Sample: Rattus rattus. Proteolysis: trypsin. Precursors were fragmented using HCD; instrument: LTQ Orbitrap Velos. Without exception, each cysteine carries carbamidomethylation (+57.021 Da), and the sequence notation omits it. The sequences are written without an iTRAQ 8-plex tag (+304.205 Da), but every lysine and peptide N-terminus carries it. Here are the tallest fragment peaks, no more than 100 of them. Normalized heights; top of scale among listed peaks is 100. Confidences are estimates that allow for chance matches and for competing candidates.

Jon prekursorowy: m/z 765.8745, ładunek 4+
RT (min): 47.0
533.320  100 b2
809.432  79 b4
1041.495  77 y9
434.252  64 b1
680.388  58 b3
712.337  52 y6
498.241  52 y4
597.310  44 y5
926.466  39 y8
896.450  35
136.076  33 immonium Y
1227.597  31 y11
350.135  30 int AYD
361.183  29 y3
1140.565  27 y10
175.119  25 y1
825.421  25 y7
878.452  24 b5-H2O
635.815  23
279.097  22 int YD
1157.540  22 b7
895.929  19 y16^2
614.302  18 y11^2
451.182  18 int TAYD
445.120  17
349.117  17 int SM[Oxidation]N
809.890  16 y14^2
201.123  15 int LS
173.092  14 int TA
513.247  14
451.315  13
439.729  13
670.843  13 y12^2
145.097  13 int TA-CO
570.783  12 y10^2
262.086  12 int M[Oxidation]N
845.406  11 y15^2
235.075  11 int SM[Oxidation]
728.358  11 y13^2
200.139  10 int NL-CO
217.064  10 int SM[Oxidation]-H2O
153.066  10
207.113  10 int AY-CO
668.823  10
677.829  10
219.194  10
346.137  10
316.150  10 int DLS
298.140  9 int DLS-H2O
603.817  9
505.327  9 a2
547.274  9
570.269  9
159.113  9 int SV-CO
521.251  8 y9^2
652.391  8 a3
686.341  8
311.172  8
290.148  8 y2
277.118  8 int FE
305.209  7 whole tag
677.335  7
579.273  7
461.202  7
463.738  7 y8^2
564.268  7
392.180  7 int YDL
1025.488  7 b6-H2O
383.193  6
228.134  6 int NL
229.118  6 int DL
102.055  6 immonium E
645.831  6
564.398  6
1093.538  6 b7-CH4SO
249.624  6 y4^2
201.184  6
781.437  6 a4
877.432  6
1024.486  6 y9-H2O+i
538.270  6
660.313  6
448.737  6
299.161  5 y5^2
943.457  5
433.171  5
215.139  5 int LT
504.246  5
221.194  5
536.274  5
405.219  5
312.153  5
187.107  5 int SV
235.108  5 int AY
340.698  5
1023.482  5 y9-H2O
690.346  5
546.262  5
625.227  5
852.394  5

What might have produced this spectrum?
EVFESM[Oxidation]NLTAYDLSVDTLDVHADR (almost certain)

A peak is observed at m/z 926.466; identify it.
m/z 926.466 is assigned as y8, that is, the last 8 residues (TLDVHADR), charge 1+.

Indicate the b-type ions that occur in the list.
b1, b2, b3, b4 and b7.

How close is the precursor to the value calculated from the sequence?
The theoretical m/z is 765.8748, which gives an error of -0.4 ppm.